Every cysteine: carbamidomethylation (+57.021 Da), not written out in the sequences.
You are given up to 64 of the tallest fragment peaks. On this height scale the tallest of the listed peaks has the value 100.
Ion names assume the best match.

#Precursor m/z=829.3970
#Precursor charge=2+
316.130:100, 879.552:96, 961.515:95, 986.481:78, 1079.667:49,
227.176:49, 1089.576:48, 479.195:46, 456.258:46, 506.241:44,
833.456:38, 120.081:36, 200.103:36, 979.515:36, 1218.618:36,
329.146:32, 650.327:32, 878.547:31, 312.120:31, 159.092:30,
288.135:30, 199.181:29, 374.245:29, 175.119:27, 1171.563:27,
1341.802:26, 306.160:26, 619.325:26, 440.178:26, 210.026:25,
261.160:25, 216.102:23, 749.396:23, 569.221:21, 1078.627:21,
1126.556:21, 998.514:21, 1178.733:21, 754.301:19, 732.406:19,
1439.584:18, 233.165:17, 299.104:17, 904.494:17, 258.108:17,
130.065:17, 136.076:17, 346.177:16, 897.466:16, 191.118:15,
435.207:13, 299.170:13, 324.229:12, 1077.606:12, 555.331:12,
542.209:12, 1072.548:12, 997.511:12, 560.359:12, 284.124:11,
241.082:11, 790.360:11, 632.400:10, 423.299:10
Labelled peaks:
y1	175.12
y2	306.16
y3	435.21
y4	506.24
y5	619.33
y6	732.41
y7	833.46
y8	904.49
y9	961.52
y10	1089.58
y11	1218.62
b2	241.08
b3	312.12
b4	440.18
b5	569.22
b7	754.30
y10-NH3	1072.55
a3	284.12
int EAQ	329.15
Best hit: (pyro)-QEAQEQGATLIAEMR
Chance of being right: 0.99
Modified residues: cyclisation to pyroglutamate on the N-terminus; Formula: C68H112N20O26S; Monoisotopic mass: 1656.7777 Da; Explained intensity: 31%; Protein: ATP synthase subunit b (atpF, A0ABY3YYV7); Residues: 93-107; Observed mass: 1656.779 Da; Order taken from the database: Q1-E2

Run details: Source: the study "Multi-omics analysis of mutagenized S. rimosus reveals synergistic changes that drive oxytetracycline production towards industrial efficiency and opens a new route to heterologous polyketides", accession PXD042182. Source organism: Streptomyces rimosus subsp. rimosus. Cleaved with trypsin. Instrument for these spectra: Q Exactive HF. Fragments with a clear isotope pattern were recalculated as singly charged ions.